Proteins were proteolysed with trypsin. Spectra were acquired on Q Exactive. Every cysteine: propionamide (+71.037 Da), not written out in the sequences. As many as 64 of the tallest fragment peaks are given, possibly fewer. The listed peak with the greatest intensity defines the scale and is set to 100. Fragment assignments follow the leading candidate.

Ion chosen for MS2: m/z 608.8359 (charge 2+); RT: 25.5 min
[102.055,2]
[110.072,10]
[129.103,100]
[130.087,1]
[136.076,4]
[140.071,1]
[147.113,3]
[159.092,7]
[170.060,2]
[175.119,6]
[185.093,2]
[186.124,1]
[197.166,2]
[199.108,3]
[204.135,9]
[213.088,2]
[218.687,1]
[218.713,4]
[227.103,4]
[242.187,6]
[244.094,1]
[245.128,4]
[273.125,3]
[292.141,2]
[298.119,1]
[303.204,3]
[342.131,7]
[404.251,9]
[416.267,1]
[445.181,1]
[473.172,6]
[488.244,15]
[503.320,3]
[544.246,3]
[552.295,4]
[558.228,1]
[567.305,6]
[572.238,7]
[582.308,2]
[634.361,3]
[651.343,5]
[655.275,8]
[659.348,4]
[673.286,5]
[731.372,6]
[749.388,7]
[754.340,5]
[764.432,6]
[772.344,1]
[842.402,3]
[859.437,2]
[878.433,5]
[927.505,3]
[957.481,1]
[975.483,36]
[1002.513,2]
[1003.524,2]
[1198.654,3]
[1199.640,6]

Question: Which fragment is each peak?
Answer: 129.103: y1-H2O, 975.483: y9, 488.244: y9++, 404.251: y4, 204.135: y2, 342.131: int. PED, 749.388: y7, 572.238: int. PEDMV, 731.372: y7-H2O, 473.172: int. PEDM, 242.187: b2, 878.433: y8, 673.286: int. PEDMVT, 552.295: y10++, 303.204: y3, 147.113: y1, 634.361: y6, 503.320: y5, 102.055: immonium E, 130.087: y1-NH3, 957.481: y9-H2O, 186.124: y2-H2O

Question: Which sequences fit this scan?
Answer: IKPEDMVTVGK 99%

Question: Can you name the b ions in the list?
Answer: b2.

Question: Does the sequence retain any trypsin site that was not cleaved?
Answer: No site was missed.